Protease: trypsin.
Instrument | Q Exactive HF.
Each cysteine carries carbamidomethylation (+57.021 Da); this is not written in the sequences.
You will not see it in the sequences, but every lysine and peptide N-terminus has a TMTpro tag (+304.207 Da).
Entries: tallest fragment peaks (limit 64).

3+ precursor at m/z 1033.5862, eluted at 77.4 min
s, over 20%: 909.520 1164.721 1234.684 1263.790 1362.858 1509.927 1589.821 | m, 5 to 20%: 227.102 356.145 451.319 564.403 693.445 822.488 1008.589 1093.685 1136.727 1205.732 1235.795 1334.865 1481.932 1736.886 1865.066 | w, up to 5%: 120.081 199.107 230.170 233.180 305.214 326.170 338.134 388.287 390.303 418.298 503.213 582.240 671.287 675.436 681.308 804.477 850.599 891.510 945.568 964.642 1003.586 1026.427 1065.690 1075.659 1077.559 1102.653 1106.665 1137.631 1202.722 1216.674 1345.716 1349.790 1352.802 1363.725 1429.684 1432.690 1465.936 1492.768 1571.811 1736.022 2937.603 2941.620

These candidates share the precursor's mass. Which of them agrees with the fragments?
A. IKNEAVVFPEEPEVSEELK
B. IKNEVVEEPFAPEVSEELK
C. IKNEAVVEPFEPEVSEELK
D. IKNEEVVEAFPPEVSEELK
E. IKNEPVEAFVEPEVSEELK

A - IKNEAVVFPEEPEVSEELK.

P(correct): 99%
Annotated peaks:
* 1362.86 = b7
* 1263.79 = b6
* 1164.72 = b5
* 1509.93 = b8
* 1234.68 = y8
* 909.52 = y5
* 1589.82 = y11
* 451.32 = y1
* 1093.69 = b4
* 1235.80 = a6
* 1008.59 = y6
* 564.40 = y2
* 1481.93 = a8
* 693.45 = y3
* 227.10 = int(PE)
* 356.15 = int(PEE)
* 822.49 = y4
* 1334.87 = a7
* 1865.07 = b11
* 1736.89 = y12
* 1136.73 = a5
* 1736.02 = b10
* 418.30 = b1
* 850.60 = b2
* 326.17 = int(PEV)
* 1571.81 = y11-H2O
* 199.11 = int(PE-CO)
* 1363.73 = y9
* 964.64 = b3
* 1137.63 = y7
* 582.24 = int(PEEPE)
* 1216.67 = y8-H2O
* 305.21 = whole tag
* 503.21 = int(FPEE)
* 1065.69 = a4
* 671.29 = int(PEVSEE)
* 681.31 = int(PEEPEV)
* 1492.77 = y10
* 891.51 = y5-H2O
* 1345.72 = y9-H2O
* 338.13 = int(PEE-H2O)
* 675.44 = y3-H2O
* 120.08 = F immonium
* 390.30 = a1
* 804.48 = y4-H2O